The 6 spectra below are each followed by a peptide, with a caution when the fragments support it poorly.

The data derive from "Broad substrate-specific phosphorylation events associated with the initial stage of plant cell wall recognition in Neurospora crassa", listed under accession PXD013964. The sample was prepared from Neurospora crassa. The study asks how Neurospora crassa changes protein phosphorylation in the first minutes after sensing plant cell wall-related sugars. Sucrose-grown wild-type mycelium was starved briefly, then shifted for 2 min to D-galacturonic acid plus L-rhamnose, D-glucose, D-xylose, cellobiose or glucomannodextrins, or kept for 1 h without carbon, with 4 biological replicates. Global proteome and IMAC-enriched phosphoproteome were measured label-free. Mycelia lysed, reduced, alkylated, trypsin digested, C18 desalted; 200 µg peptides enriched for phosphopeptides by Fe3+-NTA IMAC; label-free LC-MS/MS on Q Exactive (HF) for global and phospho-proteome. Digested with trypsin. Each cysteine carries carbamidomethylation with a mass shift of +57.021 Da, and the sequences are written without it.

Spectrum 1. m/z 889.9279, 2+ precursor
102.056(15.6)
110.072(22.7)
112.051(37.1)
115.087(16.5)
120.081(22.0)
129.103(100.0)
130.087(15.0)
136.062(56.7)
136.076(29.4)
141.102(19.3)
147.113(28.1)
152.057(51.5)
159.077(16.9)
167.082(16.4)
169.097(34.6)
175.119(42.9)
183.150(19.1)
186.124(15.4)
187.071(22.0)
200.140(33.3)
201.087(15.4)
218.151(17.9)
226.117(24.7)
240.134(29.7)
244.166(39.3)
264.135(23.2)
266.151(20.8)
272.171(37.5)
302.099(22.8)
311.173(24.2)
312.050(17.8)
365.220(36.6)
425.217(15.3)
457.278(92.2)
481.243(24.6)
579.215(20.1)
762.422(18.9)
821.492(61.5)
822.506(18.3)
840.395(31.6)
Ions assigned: 147.113 (y1); 218.151 (y2); 457.278 (y5); 821.492 (y9); 200.140 (b2); 129.103 (y1-H2O); 130.087 (y1-NH3); 579.215 (b5-H3PO4); 240.134 (int(PAA)); 266.151 (int(APP)); 311.173 (int(PAAA)); 365.220 (int(PPAV)); 102.056 (immonium E)
First choice: AKS[Phospho]ET[Phospho]PIAPPAVPAAAK - high, 90%
Molecular formula: C73H125N19O28P2; Protein: Uncharacterized protein (NCU02236, Q7S443)

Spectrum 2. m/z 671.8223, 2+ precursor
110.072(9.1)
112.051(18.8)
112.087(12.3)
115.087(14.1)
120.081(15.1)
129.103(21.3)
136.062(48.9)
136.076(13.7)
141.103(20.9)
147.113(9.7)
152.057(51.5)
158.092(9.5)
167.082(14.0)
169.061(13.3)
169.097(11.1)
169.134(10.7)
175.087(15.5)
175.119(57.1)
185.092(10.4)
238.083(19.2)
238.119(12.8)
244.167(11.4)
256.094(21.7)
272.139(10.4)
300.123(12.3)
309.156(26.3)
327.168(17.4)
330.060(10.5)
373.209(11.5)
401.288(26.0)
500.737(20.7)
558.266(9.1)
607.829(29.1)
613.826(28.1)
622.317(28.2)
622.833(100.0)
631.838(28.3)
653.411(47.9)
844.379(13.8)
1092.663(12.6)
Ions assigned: 175.119 (y1); 401.288 (y3); 158.092 (y1-NH3); 844.379 (b8-H3PO4); 622.833 (precursor-H3PO4++); 112.087 (immonium R-NH3)
First choice: RSSVTES[Phospho]DLLR - very low, 20% or RSS[Phospho]VTESDLLR - very low, 15% or RS[Phospho]SVTESDLLR - very low, 15% or RSSVT[Phospho]ESDLLR - very low, 10%
Localization is not certain.

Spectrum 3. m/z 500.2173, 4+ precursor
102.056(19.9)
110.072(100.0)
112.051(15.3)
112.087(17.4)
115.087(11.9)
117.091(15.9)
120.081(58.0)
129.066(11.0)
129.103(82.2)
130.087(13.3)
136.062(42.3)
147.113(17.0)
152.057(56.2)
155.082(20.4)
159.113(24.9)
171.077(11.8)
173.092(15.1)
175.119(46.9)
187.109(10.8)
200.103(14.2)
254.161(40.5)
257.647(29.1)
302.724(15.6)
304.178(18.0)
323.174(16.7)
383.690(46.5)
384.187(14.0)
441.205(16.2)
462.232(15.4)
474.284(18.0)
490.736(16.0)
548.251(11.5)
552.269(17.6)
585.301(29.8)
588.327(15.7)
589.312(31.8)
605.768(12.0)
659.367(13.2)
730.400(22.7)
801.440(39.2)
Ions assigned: 175.119 (y1); 304.178 (b2); 474.284 (b4); 589.312 (b5); 257.647 (y4-H3PO4++); 383.690 (y6-H3PO4++); 441.205 (y7-H3PO4++); 490.736 (y8-H3PO4++); 548.251 (y9-H3PO4++); 605.768 (y10-H3PO4++); 110.072 (immonium H); 112.087 (immonium R-NH3); 120.081 (immonium F)
First choice: RFLGDTDDVDHDNRS[Phospho]R - very high, 99%
Molecular formula: C77H121N28O33P; Protein: Phospholipase (NCU06342, Q7S9W4)

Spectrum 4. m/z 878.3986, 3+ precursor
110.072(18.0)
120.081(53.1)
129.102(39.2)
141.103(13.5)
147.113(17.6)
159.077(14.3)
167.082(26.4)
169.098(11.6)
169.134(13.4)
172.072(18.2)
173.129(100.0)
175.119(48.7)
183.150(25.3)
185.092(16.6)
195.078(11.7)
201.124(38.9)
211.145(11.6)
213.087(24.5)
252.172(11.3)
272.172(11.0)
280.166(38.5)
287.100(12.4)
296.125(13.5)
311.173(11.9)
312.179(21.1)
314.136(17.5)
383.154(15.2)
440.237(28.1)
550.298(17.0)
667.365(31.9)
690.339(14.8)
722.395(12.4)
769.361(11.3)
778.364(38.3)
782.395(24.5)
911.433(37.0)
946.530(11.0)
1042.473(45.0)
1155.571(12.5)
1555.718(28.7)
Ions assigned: 175.119 (y1); 312.179 (y2); 440.237 (y3); 667.365 (y5); 782.395 (y6); 911.433 (y7); 1042.473 (y8); 1155.571 (y9); 1555.718 (y13); 778.364 (y13++); 201.124 (b2); 769.361 (y13-H2O++); 173.129 (a2); 172.072 (int(NG)); 183.150 (int(PI-CO)); 185.092 (int(PD-CO)); 211.145 (int(PI)); 213.087 (int(PD)); 287.100 (int(NGD)); 296.125 (int(PDT-H2O)); 314.136 (int(PDT)); 110.072 (immonium H)
First choice: SLNGDTLS[Phospho]PIPDTSLMEDNIQHR - moderate, 75% or SLNGDT[Phospho]LSPIPDTSLMEDNIQHR - very low, 10%
Localization is not certain.
Protein: DEAD/DEAH box helicase (NCU04472, V5INJ9)

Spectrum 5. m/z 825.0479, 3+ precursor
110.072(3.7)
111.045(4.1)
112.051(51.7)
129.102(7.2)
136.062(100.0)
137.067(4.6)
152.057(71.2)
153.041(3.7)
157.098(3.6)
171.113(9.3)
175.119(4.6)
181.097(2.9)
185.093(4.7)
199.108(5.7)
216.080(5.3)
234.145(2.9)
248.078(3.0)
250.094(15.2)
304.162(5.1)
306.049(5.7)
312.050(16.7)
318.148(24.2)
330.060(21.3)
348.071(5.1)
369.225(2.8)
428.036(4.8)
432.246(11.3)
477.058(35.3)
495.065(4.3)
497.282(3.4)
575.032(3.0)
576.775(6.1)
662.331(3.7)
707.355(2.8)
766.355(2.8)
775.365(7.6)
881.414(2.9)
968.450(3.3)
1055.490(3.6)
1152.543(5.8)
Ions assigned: 234.145 (y2); 432.246 (y4); 707.355 (y7); 881.414 (y9); 968.450 (y10); 1055.490 (y11); 1152.543 (y12); 576.775 (y12++); 129.102 (y1-H2O); 110.072 (immonium H)
First choice: LITHTSTSTT[Phospho]PTPSSSSSSTPTSK - low, 40% or LITHTSTSTTPT[Phospho]PSSSSSSTPTSK - very low, 20% or LITHTSTST[Phospho]TPTPSSSSSSTPTSK - very low, 5% or LITHTS[Phospho]TSTTPTPSSSSSSTPTSK - very low, 5%
Localization is not certain.

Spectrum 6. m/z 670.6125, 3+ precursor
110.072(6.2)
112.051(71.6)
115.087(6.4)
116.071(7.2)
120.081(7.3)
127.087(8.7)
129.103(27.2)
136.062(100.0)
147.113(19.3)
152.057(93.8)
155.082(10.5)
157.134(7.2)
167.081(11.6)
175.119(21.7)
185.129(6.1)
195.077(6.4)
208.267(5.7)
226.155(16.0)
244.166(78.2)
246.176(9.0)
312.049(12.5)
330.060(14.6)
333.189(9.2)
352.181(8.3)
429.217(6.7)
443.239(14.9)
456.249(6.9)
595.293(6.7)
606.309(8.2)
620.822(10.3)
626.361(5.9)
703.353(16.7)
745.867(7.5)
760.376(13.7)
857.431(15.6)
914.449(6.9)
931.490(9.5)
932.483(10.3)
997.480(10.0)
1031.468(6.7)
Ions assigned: 175.119 (y1); 443.239 (y4); 606.309 (y5); 703.353 (y6); 352.181 (y6++); 760.376 (y7); 857.431 (y8); 429.217 (y8++); 914.449 (y9); 595.293 (y12++); 997.480 (y10-H2O)
First choice: AS[Phospho]PGPSEDSSTGPGPYGPNR - very low, 35% or ASPGPSEDSST[Phospho]GPGPYGPNR - very low, 20% or ASPGPSEDSS[Phospho]TGPGPYGPNR - very low, 10% or ASPGPSEDS[Phospho]STGPGPYGPNR - very low, 10%
Localization is not certain.